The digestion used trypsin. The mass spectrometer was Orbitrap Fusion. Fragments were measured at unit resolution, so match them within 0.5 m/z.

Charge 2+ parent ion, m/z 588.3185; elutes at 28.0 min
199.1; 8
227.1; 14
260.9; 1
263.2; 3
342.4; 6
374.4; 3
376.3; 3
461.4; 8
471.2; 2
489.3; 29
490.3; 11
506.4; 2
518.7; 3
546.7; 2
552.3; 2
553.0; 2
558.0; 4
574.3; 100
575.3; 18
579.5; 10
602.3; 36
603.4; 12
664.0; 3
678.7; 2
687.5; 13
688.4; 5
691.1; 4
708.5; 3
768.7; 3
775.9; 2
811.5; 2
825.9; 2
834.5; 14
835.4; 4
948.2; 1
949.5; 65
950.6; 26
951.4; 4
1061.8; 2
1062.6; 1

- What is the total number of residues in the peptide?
  Length: 10 residues.

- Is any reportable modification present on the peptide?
  None to report.

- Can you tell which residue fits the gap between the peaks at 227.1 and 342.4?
  Gap of 115.3 observed, consistent with residue mass 115.0 for aspartate (D).

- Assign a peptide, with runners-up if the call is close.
  IIDFIPSNEK - firm

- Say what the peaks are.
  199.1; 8 [a2]
227.1; 14 [b2]
260.9; 1 [?]
263.2; 3 [?]
342.4; 6 [b3]
374.4; 3 [?]
376.3; 3 [?]
461.4; 8 [a4]
471.2; 2 [b4-H2O]
489.3; 29 [b4]
490.3; 11 [b4 13C]
506.4; 2 [?]
518.7; 3 [?]
546.7; 2 [?]
552.3; 2 [?]
553.0; 2 [?]
558.0; 4 [?]
574.3; 100 [y5]
575.3; 18 [y5 13C]
579.5; 10 [precursor-H2O^2]
602.3; 36 [b5]
603.4; 12 [b5 13C]
664.0; 3 [?]
678.7; 2 [?]
687.5; 13 [y6]
688.4; 5 [y6 13C]
691.1; 4 [?]
708.5; 3 [?]
768.7; 3 [?]
775.9; 2 [?]
811.5; 2 [?]
825.9; 2 [?]
834.5; 14 [y7]
835.4; 4 [y7 13C]
948.2; 1 [?]
949.5; 65 [y8]
950.6; 26 [y8 13C]
951.4; 4 [?]
1061.8; 2 [?]
1062.6; 1 [?]

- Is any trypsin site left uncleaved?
  The peptide contains none.

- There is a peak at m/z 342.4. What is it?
  The identity of the m/z 342.4 peak is b3: the first 3 residues (IID), charge 1+.

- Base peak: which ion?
  Ion y5 is the peak at m/z 574.3: the last 5 residues (PSNEK), charge 1+.